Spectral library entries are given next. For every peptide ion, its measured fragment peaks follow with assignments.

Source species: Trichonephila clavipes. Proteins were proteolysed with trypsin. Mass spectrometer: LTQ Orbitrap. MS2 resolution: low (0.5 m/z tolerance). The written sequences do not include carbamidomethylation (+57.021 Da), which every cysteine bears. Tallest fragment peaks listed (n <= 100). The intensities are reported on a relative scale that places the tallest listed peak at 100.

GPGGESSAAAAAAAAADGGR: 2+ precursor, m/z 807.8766
257.1	4	?
285.0	4	?
289.2	13	y3
313.1	3	?
386.3	13	y4-H2O
397.3	4	?
404.4	49	y4
457.4	13	?
475.3	50	y5
487.7	4	?
527.8	8	?
528.5	16	?
532.4	7	?
546.3	94	y6
561.5	3	?
569.2	3	?
571.2	10	?
587.3	3	?
599.4	12	?
617.4	68	y7
618.3	4	y7 13C
626.5	4	?
642.8	9	?
655.3	4	?
666.2	7	?
670.5	7	?
683.6	10	?
684.3	22	?
685.1	8	?
688.5	63	y8
702.3	8	y17(2+)
723.9	7	?
727.4	4	?
732.7	13	?
739.4	4	?
741.8	39	?
742.5	5	?
759.4	45	y9
764.7	4	?
777.0	4	?
781.5	11	?
783.6	9	?
785.0	42	b10
789.4	18	?
790.2	30	?
791.3	3	?
795.3	6	?
798.0	4	?
798.9	24	parent-H2O(2+)
816.2	3	?
830.3	25	y10
838.3	6	b11-H2O
855.0	3	?
856.2	46	b11
873.8	3	?
883.3	3	y11-H2O
895.3	7	?
901.5	19	y11
907.5	5	?
909.5	3	b12-H2O
913.0	8	?
921.4	4	?
925.7	8	?
927.3	68	b12
931.3	29	?
931.9	4	?
949.0	3	?
954.8	3	?
972.7	9	y12
998.1	94	?
1043.4	4	y13
1052.8	3	?
1065.4	9	?
1067.3	4	?
1068.4	9	?
1069.3	99	b14
1083.3	26	?
1086.8	5	?
1101.5	4	?
1139.5	10	?
1140.3	84	b15
1158.6	9	?
1167.5	3	?
1193.4	5	b16-H2O
1198.1	4	?
1198.7	14	?
1211.2	100	?
1215.6	4	?
1237.7	3	?
1312.3	5	?
1330.4	42	?
1331.1	4	?
1369.5	20	?
1383.1	5	?
1415.4	9	?
1426.4	38	?
1440.0	15	?
1464.6	10	?
1482.4	13	?
1571.2	4	?
Chance of being right: 99%

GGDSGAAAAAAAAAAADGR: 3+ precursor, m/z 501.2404
175.2	6	y1
214.3	4	?
232.2	16	y2
285.0	4	?
289.2	71	?
296.4	3	?
309.2	5	?
313.1	7	?
316.3	3	?
329.4	3	?
351.4	3	?
356.0	6	?
361.0	4	?
380.3	3	?
384.0	14	?
385.3	3	?
386.3	13	?
387.1	3	?
400.5	11	?
404.3	59	?
406.9	8	?
415.5	3	?
418.3	51	y4
427.3	3	?
436.1	22	b12(2+)
442.3	22	?
450.2	3	?
455.1	31	?
457.3	18	?
459.2	3	?
462.7	6	?
464.6	11	?
465.4	16	?
466.6	3	?
469.4	5	?
471.7	58	b13(2+)
475.2	74	?
477.5	39	?
478.4	21	?
482.3	24	?
484.4	4	?
485.1	4	?
485.8	8	?
486.8	12	?
488.2	4	?
489.3	76	y5
490.8	3	?
491.6	39	?
492.4	14	?
507.2	23	b14(2+)
513.0	60	?
526.0	34	?
528.3	5	?
529.3	9	y13(2+)
542.6	100	b15(2+)
546.3	45	?
548.8	57	?
550.0	4	?
556.5	11	?
558.3	3	?
559.8	8	?
560.5	33	y6
597.0	60	?
600.3	6	?
606.2	5	?
607.2	88	?
608.5	4	?
617.3	28	?
618.4	3	?
629.2	3	?
631.5	15	y7
633.8	3	?
634.7	5	?
635.6	27	?
658.4	6	b9
664.0	8	?
665.0	27	?
666.1	4	?
678.2	4	?
686.6	3	?
687.4	23	?
702.3	3	y8
711.5	9	?
729.3	15	b10
741.3	10	?
759.4	4	?
769.1	7	?
800.3	19	b11
812.3	9	?
826.8	3	?
870.7	3	?
871.4	26	b12
883.4	8	?
924.3	3	?
929.5	6	?
942.0	3	?
942.6	18	b13
954.5	4	?
1013.3	9	?
1041.4	16	?
Chance of being right: 98%